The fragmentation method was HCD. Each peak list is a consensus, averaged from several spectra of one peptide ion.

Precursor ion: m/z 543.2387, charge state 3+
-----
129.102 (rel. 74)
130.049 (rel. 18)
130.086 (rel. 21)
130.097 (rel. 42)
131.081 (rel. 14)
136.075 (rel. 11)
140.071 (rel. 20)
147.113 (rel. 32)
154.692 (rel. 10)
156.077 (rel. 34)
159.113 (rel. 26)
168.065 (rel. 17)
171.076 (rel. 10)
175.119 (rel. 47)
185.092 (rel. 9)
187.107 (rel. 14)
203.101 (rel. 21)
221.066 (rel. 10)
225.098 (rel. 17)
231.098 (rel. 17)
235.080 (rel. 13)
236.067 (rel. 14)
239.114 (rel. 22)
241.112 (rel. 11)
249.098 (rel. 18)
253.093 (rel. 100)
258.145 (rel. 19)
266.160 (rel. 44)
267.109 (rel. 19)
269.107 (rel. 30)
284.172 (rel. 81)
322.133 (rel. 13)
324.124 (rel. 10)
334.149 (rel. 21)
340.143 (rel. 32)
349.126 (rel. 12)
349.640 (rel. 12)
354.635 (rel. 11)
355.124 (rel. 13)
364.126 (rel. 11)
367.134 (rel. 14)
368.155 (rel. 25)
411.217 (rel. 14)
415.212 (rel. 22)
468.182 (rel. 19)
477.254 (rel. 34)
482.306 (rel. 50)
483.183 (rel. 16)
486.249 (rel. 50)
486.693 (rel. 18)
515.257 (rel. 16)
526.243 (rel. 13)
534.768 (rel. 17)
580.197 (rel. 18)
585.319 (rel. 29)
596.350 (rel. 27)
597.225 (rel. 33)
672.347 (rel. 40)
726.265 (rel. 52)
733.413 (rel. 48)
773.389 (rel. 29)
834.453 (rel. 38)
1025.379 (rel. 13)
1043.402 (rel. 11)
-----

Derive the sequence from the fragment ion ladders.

Converting the precursor at m/z 543.2387 (3+) to neutral mass gives 1626.694 Da.

y series (read from the C-terminus; start 19.018, water plus a proton):
y1 147.113: +128.095 = K
y2 284.172: +137.059 = H
y3 415.212: +131.040 = M
y4 486.249: +71.037 = A
y5 585.319: +99.070 = V
y6 672.347: +87.028 = S
y7 773.389: +101.042 = T
Going from the last y ion to the whole peptide (MH+): 854.31 = a gap of unknown composition

Series: b; read from: N-terminus; start: a proton (1.007):
b2 231.098: +230.091 = a gap that fits E + T, or M + V (order open)
b3 368.155: +137.057 = H
b4 483.183: +115.028 = D
b5 597.225: +114.042 = N
b6 726.265: +129.040 = E
b ion 1043.402: +317.137 = a gap that fits M + W (order open)

Across the two ladders, b 726.265 to the complement of y 773.389: 129.05 = E

Putting the steps together: [230.091]HDNEETSVAMHK. This is not a full sequence.

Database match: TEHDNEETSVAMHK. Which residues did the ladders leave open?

TE accounts for the 230.091 gap (calc. 230.090).
The peptide's calculated mass is 1626.694 Da.

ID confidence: high, 99%
Fragment annotation:
  129.102 y1-H2O
  130.086 y1-NH3
  147.113 y1
  203.101 a2
  231.098 b2
  258.145 internal-SVA
  266.160 y2-H2O
  284.172 y2
  340.143 internal-AMH
  354.635 b6-H2O++
  355.124 b6-NH3++
  367.134 internal-HDN
  368.155 b3
  415.212 y3
  483.183 b4
  486.249 y4
  580.197 b5-NH3
  585.319 y5
  597.225 b5
  672.347 y6
  726.265 b6
  773.389 y7
  1025.379 b9-H2O
  1043.402 b9